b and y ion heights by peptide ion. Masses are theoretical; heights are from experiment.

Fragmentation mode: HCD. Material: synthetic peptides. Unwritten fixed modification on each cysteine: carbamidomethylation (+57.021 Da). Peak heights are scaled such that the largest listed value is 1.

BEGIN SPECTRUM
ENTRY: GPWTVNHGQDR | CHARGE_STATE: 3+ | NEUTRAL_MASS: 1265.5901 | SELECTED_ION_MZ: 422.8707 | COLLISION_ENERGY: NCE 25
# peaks
825.396 0.04 <y7>
726.328 0.09 <y6>
612.285 0.07 <y5>
556.765 1.00 <y9 2+>
489.233 0.03 <b9 2+>
475.226 0.17 <y4>
463.726 0.64 <y8 2+>
363.668 0.14 <y6 2+>
341.161 0.04 <b3>
306.646 0.07 <y5 2+>
175.119 0.09 <y1>
155.081 0.27 <b2>
END SPECTRUM

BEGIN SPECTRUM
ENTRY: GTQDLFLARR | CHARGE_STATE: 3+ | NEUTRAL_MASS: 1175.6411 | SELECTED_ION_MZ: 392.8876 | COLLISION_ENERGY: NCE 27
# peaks
775.494 0.01 <y6>
662.410 0.02 <y5>
560.317 0.01 <y9 2+>
515.341 0.02 <y4>
509.793 1.00 <y8 2+>
501.772 0.31 <b9 2+>
445.764 0.56 <y7 2+>
402.257 0.02 <y3>
388.250 0.46 <y6 2+>
331.708 0.15 <y5 2+>
331.220 0.01 <y2>
258.174 0.07 <y4 2+>
201.632 0.02 <y3 2+>
175.119 0.07 <y1>
159.076 0.12 <b2>
END SPECTRUM

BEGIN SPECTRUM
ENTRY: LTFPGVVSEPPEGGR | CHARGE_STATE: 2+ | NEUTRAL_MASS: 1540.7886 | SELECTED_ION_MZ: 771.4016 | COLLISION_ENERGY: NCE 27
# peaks
1428.712 0.01 <y14>
1327.664 0.03 <y13>
1180.596 0.37 <y12>
1083.543 0.11 <y11>
1027.546 0.01 <b10>
1026.521 0.05 <y10>
930.493 0.01 <b9>
927.453 0.39 <y9>
828.385 0.36 <y8>
801.451 0.01 <b8>
741.353 0.08 <y7>
714.419 0.03 <b7>
664.336 0.49 <y13 2+>
615.350 0.05 <b6>
612.310 0.51 <y6>
590.801 1.00 <y12 2+>
516.282 0.02 <b5>
515.257 0.02 <y5>
459.260 0.01 <b4>
362.207 0.01 <b3>
289.162 0.02 <y3>
215.139 0.04 <b2>
END SPECTRUM

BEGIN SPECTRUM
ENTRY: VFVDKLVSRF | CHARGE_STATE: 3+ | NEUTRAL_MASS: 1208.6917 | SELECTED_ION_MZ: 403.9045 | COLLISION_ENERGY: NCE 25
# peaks
963.562 0.01 <y8>
864.494 0.10 <y7>
749.467 0.05 <y6>
702.419 0.02 <b6>
621.372 0.24 <y5>
589.334 0.01 <b5>
555.819 1.00 <y9 2+>
508.288 0.34 <y4>
482.285 0.86 <y8 2+>
461.239 0.01 <b4>
432.751 0.28 <y7 2+>
409.219 0.19 <y3>
375.237 0.22 <y6 2+>
351.713 0.01 <b6 2+>
346.213 0.01 <b3>
322.187 0.01 <y2>
311.190 0.01 <y5 2+>
295.171 0.01 <b5 2+>
254.648 0.01 <y4 2+>
247.144 0.20 <b2>
205.113 0.01 <y3 2+>
166.086 0.01 <y1>
END SPECTRUM

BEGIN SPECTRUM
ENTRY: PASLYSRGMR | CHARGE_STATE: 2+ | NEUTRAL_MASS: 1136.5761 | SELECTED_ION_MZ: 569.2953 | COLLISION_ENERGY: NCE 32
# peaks
1040.531 0.11 <y9>
969.493 0.10 <y8>
963.472 0.35 <b9>
775.410 0.09 <b7>
606.314 0.14 <y5>
532.277 0.12 <b5>
520.769 0.34 <y9 2+>
485.250 0.26 <y8 2+>
482.239 0.11 <b9 2+>
441.734 0.08 <y7 2+>
369.213 0.09 <b4>
363.181 0.21 <y3>
256.129 0.40 <b3>
175.119 1.00 <y1>
169.097 0.50 <b2>
END SPECTRUM